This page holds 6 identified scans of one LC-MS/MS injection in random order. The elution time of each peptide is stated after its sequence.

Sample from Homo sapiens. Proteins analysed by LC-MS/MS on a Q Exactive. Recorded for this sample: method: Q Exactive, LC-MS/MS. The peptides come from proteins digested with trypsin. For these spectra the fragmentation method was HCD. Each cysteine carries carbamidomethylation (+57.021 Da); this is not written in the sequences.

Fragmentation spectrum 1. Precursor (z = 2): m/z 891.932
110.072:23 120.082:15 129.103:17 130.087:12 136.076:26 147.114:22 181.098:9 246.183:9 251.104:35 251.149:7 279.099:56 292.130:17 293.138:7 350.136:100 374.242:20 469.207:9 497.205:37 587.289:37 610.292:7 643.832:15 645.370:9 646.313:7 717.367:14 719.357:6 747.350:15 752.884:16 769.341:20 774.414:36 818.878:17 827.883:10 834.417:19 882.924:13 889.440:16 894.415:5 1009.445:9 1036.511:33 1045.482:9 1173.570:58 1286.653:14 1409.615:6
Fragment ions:
147.11,y1 +K
246.18,y2 +V
374.24,y4 +GA
645.37,y6 +RD
774.41,y7 +E
889.44,y8 +D
1036.51,y9 +F
1173.57,y10 +H
587.29,y10++
1286.65,y11 +I
643.83,y11++
717.37,y12++ +F
752.88,y13++ +A
834.42,y14++ +Y
279.10,b2 +DY
350.14,b3 +A
497.21,b4 +F
610.29,b5 +I
747.35,b6 +H
894.42,b7 +F
1009.45,b8 +D
1409.62,b11 +ERD
769.34,b13++ +GA
818.88,b14++ +V
129.10,y1-H2O
130.09,y1-NH3
251.10,a2
469.21,a4
719.36,a6
882.92,p-H2O++
110.07,Imm-H
120.08,Imm-F
136.08,Imm-Y
Likeliest peptide: DYAFIHFDERDGAVK
Estimated confidence: very high, 99%
tR = 108.9 min

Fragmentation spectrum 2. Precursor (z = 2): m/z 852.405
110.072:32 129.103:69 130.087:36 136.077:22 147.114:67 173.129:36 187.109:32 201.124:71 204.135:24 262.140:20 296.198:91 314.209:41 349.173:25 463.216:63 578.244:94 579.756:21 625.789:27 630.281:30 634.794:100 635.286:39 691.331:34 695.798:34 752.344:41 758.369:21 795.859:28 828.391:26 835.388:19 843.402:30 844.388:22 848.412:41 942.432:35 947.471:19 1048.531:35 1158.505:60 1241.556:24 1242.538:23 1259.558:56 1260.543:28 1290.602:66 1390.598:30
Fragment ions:
147.11,y1 +K
262.14,y2 +D
349.17,y3 +S
463.22,y4 +N
578.24,y5 +N[+0.9840]
691.33,y6 +L
828.39,y7 +H
942.43,y8 +N
1158.51,y10 +SE
579.76,y10++
1259.56,y11 +T
630.28,y11++
1390.60,y12 +M
695.80,y12++
752.34,y13++ +I
795.86,y14++ +S
201.12,b2 +LS
314.21,b3 +I
129.10,y1-H2O
130.09,y1-NH3
1241.56,y11-H2O
1242.54,y11-NH3
296.20,b3-H2O
173.13,a2
843.40,p-H2O++
110.07,Imm-H
Likeliest peptide: LSIMTSENHLN[+0.9840]NSDK
Estimated confidence: high, 95%
tR = 69.2 min

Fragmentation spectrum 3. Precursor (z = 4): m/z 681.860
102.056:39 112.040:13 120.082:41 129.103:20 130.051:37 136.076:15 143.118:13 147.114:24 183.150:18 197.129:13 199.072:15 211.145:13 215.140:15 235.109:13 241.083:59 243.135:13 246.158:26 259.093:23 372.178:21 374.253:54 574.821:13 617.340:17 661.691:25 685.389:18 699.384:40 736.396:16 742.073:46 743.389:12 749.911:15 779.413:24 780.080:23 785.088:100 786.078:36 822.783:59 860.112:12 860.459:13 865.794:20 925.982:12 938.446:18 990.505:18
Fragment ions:
147.11,y1 +K
374.25,y3 +AR
617.34,y5 +QD
685.39,y11++
749.91,y12++ +E
661.69,y16+++
699.38,y17+++ +L
742.07,y18+++ +Q
785.09,y19+++ +E
822.78,y20+++ +L
865.79,y21+++ +E
130.05,b1 +[+42.0106]-S
259.09,b2 +E
372.18,b3 +L
860.11,b21+++
129.10,y1-H2O
241.08,b2-H2O
102.06,a1
215.14,internal-EL-CO
243.14,internal-EL
Likeliest peptide: [+42.0106]-SELEQLRQEAEQLRNQIQDARK
Estimated confidence: very high, 99%
tR = 178.9 min

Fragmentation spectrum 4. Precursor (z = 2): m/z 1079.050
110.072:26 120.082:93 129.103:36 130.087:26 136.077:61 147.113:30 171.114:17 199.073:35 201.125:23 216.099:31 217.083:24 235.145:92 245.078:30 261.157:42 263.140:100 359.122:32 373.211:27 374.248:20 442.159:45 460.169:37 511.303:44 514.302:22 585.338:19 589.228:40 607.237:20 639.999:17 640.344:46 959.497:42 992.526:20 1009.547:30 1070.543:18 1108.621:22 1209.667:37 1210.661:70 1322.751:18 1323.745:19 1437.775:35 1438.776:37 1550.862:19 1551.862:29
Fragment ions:
147.11,y1 +K
261.16,y2 +N
511.30,y4 +HL
640.34,y5 +E
1009.55,y8 +QQI
1108.62,y9 +V
1209.67,y10 +T
1322.75,y11 +L
1437.78,y12 +D
1550.86,y13 +L
245.08,b2 +N[+0.9840]E
359.12,b3 +N
460.17,b4 +T
607.24,b5 +F
129.10,y1-H2O
130.09,y1-NH3
992.53,y8-NH3
442.16,b4-H2O
589.23,b5-H2O
217.08,a2
1070.54,p-NH3++
201.13,internal-TV
216.10,internal-NT
110.07,Imm-H
120.08,Imm-F
1323.75,y11 M+1
1438.78,y12 M+1
1551.86,y13 M+1
Likeliest peptide: N[+0.9840]ENTFLDLTVQQIEHLNK
Estimated confidence: very high, 98%
tR = 208.2 min

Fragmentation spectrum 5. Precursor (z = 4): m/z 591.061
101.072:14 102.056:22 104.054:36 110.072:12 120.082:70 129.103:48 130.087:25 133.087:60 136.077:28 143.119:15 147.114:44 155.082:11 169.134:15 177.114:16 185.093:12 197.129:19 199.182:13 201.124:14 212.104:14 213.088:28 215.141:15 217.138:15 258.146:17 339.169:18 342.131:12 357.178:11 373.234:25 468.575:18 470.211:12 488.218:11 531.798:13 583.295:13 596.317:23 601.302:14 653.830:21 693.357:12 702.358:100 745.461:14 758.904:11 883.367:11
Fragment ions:
147.11,y1 +K
745.46,y6
373.23,y6++
531.80,y9++ +TTD
596.32,y10++ +E
653.83,y11++ +D
702.36,y12++ +P
468.58,y12+++
758.90,y13++ +L
357.18,b3 +ELN
488.22,b4 +M
601.30,b5 +I
129.10,y1-H2O
130.09,y1-NH3
258.15,y2-H2O
693.36,y12-H2O++
339.17,b3-H2O
470.21,b4-H2O
583.30,b5-H2O
102.06,a1
215.14,a2
185.09,internal-PD-CO
201.12,internal-TV
213.09,internal-PD
342.13,internal-PDE
104.05,Imm-M
Likeliest peptide: ELNMIIMLPDETTDLRTVEK
Estimated confidence: very high, 99%
tR = 178.4 min

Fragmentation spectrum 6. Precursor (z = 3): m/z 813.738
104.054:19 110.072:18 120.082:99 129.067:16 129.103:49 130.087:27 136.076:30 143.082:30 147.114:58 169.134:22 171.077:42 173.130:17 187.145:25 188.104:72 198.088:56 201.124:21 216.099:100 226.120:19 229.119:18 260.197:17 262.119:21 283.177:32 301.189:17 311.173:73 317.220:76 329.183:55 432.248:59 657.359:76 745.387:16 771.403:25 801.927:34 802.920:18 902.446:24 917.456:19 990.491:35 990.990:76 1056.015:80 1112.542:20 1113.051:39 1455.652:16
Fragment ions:
147.11,y1 +K
260.20,y2 +L
317.22,y3 +G
432.25,y4 +N[+0.9840]
657.36,y6 +PQ
771.40,y7 +N
902.45,y8 +M
745.39,y13++
801.93,y14++ +I
990.49,y17++ +FDD
1056.02,y18++ +M
216.10,b2 +NT
329.18,b3 +I
129.10,y1-H2O
130.09,y1-NH3
198.09,b2-H2O
311.17,b3-H2O
188.10,a2
301.19,a3
201.12,internal-DI-CO
226.12,internal-PQ
229.12,internal-DI
262.12,internal-NF
104.05,Imm-M
120.08,Imm-F
990.99,y17++ M+1
Likeliest peptide: NTIMFDDIGRNFLMNPQN[+0.9840]GLK
Estimated confidence: very high, 99%
tR = 187.7 min